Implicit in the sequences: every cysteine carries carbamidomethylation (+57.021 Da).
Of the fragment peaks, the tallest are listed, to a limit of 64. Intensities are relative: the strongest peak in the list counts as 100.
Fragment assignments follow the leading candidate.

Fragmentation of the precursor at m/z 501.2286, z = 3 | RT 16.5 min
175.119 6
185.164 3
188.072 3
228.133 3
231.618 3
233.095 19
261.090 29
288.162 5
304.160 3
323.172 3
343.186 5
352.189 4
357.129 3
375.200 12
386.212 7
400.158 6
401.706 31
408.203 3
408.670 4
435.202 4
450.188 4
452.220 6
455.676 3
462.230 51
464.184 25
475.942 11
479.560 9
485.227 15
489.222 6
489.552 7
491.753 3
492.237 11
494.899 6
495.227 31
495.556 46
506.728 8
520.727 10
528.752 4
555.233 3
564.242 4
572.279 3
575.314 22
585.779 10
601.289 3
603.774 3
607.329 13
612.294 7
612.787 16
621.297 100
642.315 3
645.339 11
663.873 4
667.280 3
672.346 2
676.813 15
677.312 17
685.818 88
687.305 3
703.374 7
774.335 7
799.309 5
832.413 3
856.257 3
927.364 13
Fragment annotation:
* 175.119 = y1
* 304.160 = y2
* 375.200 = y3
* 462.230 = y4
* 231.618 = y4^2
* 575.314 = y5
* 288.162 = y5^2
* 703.374 = y6
* 352.189 = y6^2
* 832.413 = y7
* 528.752 = y9^2
* 585.779 = y10^2
* 621.297 = y11^2
* 685.818 = y12^2
* 261.090 = b2
* 799.309 = b7
* 400.158 = b7^2
* 927.364 = b8
* 464.184 = b8^2
* 520.727 = b9^2
* 564.242 = b10^2
* 343.186 = y6-H2O^2
* 408.203 = y7-NH3^2
* 612.294 = y11-H2O^2
* 612.787 = y11-NH3^2
* 676.813 = y12-H2O^2
* 677.312 = y12-NH3^2
* 455.676 = b8-NH3^2
* 555.233 = b10-H2O^2
* 233.095 = a2
* 495.227 = precursor-H2O^3
* 495.556 = precursor-NH3^3
Possible identities:
- MEANHSEQLSAER	secure
Molecular formula: C59H96N20O24S; Precursor error: +0.8 ppm; Measured neutral mass: 1500.664 Da; Order taken from the database: H5-S6

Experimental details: Sample details: run type: standard. Precursor fragmentation: HCD. No biological sample was used; the peptides were synthesised.